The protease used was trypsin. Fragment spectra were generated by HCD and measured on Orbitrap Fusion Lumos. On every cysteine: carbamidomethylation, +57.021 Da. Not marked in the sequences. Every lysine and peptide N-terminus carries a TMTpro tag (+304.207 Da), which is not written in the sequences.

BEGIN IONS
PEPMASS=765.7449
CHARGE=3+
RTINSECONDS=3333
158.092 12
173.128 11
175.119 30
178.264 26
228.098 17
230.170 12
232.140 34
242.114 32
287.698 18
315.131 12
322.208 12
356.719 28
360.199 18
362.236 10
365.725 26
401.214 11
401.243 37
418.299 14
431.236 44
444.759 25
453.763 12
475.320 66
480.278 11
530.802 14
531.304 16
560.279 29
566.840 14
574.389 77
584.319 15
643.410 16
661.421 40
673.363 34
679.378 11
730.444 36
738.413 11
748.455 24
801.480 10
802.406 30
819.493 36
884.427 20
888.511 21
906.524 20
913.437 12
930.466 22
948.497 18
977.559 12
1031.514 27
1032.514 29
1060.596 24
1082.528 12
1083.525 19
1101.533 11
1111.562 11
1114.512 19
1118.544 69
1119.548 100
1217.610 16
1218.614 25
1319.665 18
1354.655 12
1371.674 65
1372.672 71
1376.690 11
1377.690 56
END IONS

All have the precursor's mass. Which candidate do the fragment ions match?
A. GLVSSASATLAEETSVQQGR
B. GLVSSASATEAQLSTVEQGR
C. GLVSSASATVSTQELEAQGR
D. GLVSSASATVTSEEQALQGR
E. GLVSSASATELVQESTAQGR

C, sequence GLVSSASATVSTQELEAQGR. Ion matches (b and y): 12 for A, 12 for B, 19 for C, 15 for D and 13 for E.

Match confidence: 99%
Peaks accounted for: y1-NH3+ = 158.09, y1+ = 175.12, y2+ = 232.14, y3+ = 360.20, b1+ = 362.24, y4+ = 431.24, b2+ = 475.32, y5+ = 560.28, b3+ = 574.39, b4-H2O+ = 643.41, b4+ = 661.42, y6+ = 673.36, b5-H2O+ = 730.44, b5+ = 748.46, b6-H2O+ = 801.48, y7+ = 802.41, b6+ = 819.49, b7-H2O+ = 888.51, b7+ = 906.52, y8-NH3+ = 913.44, y8+ = 930.47, b8+ = 977.56, y9+ = 1031.51, y9+ M+1 = 1032.51, b9-H2O+ = 1060.60, y10+ = 1118.54, y11+ = 1217.61, y13-NH3+ = 1372.67
Further peaks fit a co-eluting peptide: LTEGNEYVFR [z=2] - y4+ = 584.32, y7+ = 884.43, b6+ = 948.50, b7+ = 1111.56, y9+ = 1114.51